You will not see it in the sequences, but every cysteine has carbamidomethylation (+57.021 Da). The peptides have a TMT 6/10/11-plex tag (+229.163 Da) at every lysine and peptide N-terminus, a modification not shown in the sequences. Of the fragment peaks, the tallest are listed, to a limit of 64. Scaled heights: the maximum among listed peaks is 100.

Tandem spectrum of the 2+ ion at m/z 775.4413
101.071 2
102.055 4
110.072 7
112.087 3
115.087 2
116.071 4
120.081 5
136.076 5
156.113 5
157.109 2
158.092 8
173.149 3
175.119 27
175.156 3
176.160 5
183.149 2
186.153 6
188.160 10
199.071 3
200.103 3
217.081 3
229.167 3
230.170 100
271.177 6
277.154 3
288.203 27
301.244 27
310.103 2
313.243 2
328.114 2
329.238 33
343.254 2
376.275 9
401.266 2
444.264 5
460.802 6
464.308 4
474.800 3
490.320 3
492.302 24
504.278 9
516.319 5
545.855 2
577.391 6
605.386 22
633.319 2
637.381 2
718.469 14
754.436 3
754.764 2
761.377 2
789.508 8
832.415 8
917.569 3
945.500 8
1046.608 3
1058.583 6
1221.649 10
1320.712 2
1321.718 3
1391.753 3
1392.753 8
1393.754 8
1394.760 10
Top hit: VYIIAQESELR 0.99
Chemical formula: C67[13C]4H117N16[15N]O21 | Species: Mus musculus | Precursor neutral mass: 1548.868 Da | Residues the ladder does not order: S8-E9
Fragment matches:
175.119	y(1) +R
288.203	y(2) +L
504.278	y(4) +SE
633.319	y(5) +E
761.377	y(6) +Q
832.415	y(7) +A
945.500	y(8) +I
1058.583	y(9) +I
1221.649	y(10) +Y
329.238	b(1) +V
492.302	b(2) +Y
605.386	b(3) +I
718.469	b(4) +I
789.508	b(5) +A
917.569	b(6) +Q
1046.608	b(7) +E
157.109	y(1)-H2O
158.092	y(1)-NH3
271.177	y(2)-NH3
301.244	a(1)
464.308	a(2)
577.391	a(3)
199.071	internal ES-H2O
200.103	internal AQ
217.081	internal ES
277.154	internal YI
101.071	immonium Q
102.055	immonium E
112.087	immonium R-NH3
136.076	immonium Y
230.170	tag ion

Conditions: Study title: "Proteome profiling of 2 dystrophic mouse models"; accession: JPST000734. The sample material stems from Mus musculus. The sample: strain: C57BL/6 background; material: tibialis anterior muscle; health: mixed: healthy and Duchenne muscular dystrophy models; multiplexed genotypes: wild type, mdx, mdx52 (3 mice each); fraction: IEF fraction 52. Proteins were proteolysed with trypsin. These are HCD spectra acquired on Q Exactive.